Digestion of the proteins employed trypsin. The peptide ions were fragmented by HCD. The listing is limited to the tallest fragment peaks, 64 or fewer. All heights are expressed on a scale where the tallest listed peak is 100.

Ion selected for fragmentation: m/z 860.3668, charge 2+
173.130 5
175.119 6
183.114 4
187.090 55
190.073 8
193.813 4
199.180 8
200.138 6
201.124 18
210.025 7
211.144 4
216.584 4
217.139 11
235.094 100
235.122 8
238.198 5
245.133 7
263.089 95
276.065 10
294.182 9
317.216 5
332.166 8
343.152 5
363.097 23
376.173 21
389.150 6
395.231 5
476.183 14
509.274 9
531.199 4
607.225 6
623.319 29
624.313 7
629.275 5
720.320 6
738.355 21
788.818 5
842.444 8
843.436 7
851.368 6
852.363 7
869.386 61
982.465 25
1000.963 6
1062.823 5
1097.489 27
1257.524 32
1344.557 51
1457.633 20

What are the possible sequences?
{"MMLSC[+57.0215]DIMDNNTFK": "firm"}

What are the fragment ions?
* 173.13 = internal LS-CO
* 183.11 = internal LS-H2O
* 201.12 = internal LS
* 217.14 = internal ML-CO
* 235.09 = a(2)+
* 245.13 = internal ML
* 263.09 = b(2)+
* 276.07 = internal C[+57.0215]D
* 294.18 = y(2)+
* 332.17 = internal MLS
* 363.10 = internal SC[+57.0215]D
* 376.17 = b(3)+
* 389.15 = internal C[+57.0215]DI
* 395.23 = y(3)+
* 476.18 = internal LSC[+57.0215]D
* 509.27 = y(4)+
* 623.32 = y(5)+
* 629.28 = y(10)++
* 738.36 = y(6)+
* 851.37 = precursor-H2O++
* 852.36 = y(7)-NH3+
* 869.39 = y(7)+
* 982.47 = y(8)+
* 1097.49 = y(9)+
* 1257.52 = y(10)+
* 1344.56 = y(11)+
* 1457.63 = y(12)+

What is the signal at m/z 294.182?
That peak, m/z 294.182, is y(2)+: the last 2 residues (FK), charge 1+.

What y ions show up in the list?
y2, y3, y4, y5, y6, y7, y8, y9, y10, y11 and y12.